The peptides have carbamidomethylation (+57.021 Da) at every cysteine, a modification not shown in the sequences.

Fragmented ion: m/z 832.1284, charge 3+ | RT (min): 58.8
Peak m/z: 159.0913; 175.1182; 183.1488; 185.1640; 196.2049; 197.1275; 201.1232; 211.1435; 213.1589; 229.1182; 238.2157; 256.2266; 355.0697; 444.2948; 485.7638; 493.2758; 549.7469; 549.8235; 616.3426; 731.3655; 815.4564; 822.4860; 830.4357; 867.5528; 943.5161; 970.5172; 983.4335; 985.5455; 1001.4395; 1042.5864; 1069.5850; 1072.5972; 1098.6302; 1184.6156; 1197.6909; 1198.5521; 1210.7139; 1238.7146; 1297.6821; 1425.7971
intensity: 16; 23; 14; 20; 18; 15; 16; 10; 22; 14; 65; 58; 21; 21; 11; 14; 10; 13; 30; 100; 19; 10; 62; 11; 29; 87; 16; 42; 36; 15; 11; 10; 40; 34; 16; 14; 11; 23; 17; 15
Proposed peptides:
  LNIRPDIYIVLDVPDEILIDR (strong, 90%)
Mods: none | Cleavages seen: 8 of 20 | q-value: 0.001 | Protein: adenylate kinase (LOC104225594, A0A1U7WER3) | Residues whose order the peaks leave open: L1-I7, P14-D20
Matched peaks: [(970.52, "y8"), (985.55, "b8"), (1098.63, "b9"), (1184.62, "y10"), (175.12, "y1"), (1297.68, "y11"), (1197.69, "b10"), (1425.80, "b12"), (493.28, "b8²⁺"), (549.82, "b9²⁺"), (485.76, "y8²⁺"), (1069.59, "y9"), (822.49, "b7")]

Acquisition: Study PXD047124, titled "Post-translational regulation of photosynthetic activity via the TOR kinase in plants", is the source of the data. The material is from Nicotiana benthamiana. Sample conditions: material: leaf; treatment: biotin labelling; time: 30 min; extract: streptavidin enrichment of biotinylated proteins. The digestion used trypsin. Run on Q Exactive, fragmented with HCD.